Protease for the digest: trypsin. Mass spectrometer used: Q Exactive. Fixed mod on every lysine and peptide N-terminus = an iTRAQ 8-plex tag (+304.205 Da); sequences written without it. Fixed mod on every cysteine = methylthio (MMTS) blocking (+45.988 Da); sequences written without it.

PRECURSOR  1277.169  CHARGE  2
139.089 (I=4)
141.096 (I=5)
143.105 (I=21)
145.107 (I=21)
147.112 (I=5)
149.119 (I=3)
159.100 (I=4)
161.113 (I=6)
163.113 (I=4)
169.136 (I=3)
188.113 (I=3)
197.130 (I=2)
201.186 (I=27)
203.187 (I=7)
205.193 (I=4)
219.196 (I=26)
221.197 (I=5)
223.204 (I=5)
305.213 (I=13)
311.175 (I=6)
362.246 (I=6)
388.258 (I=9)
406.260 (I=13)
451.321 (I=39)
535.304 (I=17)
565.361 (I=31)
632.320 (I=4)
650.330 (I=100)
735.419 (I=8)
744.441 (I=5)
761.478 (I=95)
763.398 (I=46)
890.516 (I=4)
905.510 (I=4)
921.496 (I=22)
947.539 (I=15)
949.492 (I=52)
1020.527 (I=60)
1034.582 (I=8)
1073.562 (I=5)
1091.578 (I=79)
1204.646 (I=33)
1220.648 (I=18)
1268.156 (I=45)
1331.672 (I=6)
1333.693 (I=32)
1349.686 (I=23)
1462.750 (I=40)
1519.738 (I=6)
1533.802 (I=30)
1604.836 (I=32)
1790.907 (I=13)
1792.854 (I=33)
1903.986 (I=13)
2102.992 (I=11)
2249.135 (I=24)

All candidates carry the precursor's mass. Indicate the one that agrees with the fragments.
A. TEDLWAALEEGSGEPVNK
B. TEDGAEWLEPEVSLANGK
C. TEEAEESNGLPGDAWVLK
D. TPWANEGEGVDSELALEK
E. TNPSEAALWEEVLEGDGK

The answer is A. In terms of matched b and y ions, the counts are 24 for A, 6 for B, 4 for C, 3 for D and 3 for E.

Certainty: 99%
Assignments:
y1 +K 451.321
y2 +N 565.361
y4 +PV 761.478
y5 +E 890.516
y6 +G 947.539
y7 +S 1034.582
y9 +EG 1220.648
y10 +E 1349.686
y12 +AL 1533.802
y13 +A 1604.836
y14 +W 1790.907
y15 +L 1903.986
b1 +T 406.260
b2 +E 535.304
b3 +D 650.330
b5 +LW 949.492
b6 +A 1020.527
b7 +A 1091.578
b8 +L 1204.646
b9 +E 1333.693
b10 +E 1462.750
b11 +G 1519.738
b14 +SGE 1792.854
b17 +PVN 2102.992
y10-H2O 1331.672
b3-H2O 632.320
b7-H2O 1073.562
a5 921.496
precursor-H2O^2 1268.156
intact tag 305.213